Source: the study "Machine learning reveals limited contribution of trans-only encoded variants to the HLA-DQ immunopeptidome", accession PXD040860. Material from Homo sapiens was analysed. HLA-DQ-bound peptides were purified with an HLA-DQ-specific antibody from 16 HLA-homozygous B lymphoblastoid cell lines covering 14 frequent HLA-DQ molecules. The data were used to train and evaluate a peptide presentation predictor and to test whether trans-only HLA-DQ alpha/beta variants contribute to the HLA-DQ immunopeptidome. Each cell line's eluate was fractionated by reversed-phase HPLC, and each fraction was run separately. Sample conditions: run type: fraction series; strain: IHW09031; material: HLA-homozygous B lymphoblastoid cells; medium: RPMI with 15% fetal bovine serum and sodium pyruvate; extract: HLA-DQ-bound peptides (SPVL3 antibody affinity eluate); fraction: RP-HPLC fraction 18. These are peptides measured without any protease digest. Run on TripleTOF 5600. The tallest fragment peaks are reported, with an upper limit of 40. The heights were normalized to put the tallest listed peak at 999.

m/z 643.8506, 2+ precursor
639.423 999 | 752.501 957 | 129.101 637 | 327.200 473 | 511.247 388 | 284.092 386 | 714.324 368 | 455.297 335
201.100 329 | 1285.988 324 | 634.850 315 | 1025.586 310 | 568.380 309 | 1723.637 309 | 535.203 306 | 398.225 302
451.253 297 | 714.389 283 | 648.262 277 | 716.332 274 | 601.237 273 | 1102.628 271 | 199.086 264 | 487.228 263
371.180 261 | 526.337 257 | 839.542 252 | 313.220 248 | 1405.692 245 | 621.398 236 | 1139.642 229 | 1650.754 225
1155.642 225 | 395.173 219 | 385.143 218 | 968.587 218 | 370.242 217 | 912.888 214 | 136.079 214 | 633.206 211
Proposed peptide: IAKGVGIISEGNE, secure, 99%
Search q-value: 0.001; Measured neutral mass: 1285.687 Da; Order taken from the database: I1-K3, V5-G6
Fragment matches:
639.423 999 [b(7)] | 752.501 957 [b(8)] | 129.101 637 [n/a] | 327.200 473 [internal-GVGI] | 511.247 388 [n/a] | 284.092 386 [n/a] | 714.324 368 [n/a] | 455.297 335 [n/a]
201.100 329 [n/a] | 1285.988 324 [n/a] | 634.850 315 [parent-H2O(2+)] | 1025.586 310 [b(11)] | 568.380 309 [n/a] | 1723.637 309 [n/a] | 535.203 306 [y(5)] | 398.225 302 [n/a]
451.253 297 [n/a] | 714.389 283 [n/a] | 648.262 277 [y(6)] | 716.332 274 [n/a] | 601.237 273 [n/a] | 1102.628 271 [n/a] | 199.086 264 [n/a] | 487.228 263 [n/a]
371.180 261 [n/a] | 526.337 257 [b(6)] | 839.542 252 [b(9)] | 313.220 248 [b(3)] | 1405.692 245 [n/a] | 621.398 236 [b(7)-H2O] | 1139.642 229 [b(12)] | 1650.754 225 [n/a]
1155.642 225 [y(12)-H2O] | 395.173 219 [n/a] | 385.143 218 [n/a] | 968.587 218 [b(10)] | 370.242 217 [b(4)] | 912.888 214 [n/a] | 136.079 214 [n/a] | 633.206 211 [n/a]